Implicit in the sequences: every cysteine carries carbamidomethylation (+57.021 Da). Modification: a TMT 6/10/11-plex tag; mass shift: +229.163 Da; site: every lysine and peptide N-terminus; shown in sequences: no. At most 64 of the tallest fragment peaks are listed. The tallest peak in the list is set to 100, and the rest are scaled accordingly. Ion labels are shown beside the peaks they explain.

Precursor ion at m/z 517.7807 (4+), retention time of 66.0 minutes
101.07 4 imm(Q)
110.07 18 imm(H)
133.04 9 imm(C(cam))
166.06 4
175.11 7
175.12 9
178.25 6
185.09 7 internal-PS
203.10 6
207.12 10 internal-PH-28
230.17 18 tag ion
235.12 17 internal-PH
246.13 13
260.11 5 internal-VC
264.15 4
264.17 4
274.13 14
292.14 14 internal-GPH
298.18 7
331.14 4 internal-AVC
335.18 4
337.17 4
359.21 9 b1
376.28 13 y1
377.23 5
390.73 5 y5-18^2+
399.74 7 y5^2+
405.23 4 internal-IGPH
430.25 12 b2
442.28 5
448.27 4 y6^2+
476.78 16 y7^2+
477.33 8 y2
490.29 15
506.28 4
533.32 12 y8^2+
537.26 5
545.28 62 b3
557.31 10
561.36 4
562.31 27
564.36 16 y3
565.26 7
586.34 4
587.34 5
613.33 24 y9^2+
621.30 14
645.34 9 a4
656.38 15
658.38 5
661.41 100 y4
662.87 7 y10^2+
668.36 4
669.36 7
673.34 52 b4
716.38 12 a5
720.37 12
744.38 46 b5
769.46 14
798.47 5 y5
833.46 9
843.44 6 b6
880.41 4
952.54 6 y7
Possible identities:
  EADQAVCIGPHPSTK (confidence 99%)
Modified residues: only the fixed ones; Molecular formula: C83[13C]8H148N22[15N]2O28S; Matched intensity: 68%; Bond coverage: 14 of 14; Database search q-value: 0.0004; Observed mass: 2067.094 Da; Order not fixed by the main ion series: none

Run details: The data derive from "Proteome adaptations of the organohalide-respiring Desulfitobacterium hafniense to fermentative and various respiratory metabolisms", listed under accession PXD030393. In terms of species, the sample is from Desulfitobacterium hafniense DCB-2. Sample conditions: strain: DCB-2; material: cells; extract: OFF-Gel peptide fraction; fraction: 04. The peptides result from digestion with trypsin. Measured on Orbitrap Fusion Lumos (HCD).